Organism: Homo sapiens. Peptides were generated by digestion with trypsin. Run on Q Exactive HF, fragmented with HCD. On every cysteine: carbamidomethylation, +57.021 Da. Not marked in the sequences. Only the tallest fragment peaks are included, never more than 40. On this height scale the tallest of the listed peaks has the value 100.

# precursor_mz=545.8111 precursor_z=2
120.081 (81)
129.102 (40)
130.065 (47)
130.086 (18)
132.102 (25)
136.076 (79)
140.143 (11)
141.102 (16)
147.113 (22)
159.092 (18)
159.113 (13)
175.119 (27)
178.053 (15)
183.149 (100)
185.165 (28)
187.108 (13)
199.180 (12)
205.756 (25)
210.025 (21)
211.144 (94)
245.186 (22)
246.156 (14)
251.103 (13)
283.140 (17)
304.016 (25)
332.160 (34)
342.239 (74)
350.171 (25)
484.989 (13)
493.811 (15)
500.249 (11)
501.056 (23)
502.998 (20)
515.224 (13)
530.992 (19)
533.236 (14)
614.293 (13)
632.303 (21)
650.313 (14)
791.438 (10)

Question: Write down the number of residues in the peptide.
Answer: Residue count: 10.

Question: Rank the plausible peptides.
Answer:
1. VSYVNSVPLL [99%]

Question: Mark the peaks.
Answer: {"132.102": "y1", "136.076": "imm(Y)", "159.113": "a2", "187.108": "b2", "245.186": "y2", "332.160": "b3-18", "342.239": "y3", "350.171": "b3", "632.303": "b6-18", "650.313": "b6"}

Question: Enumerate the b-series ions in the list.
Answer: b2, b3 and b6.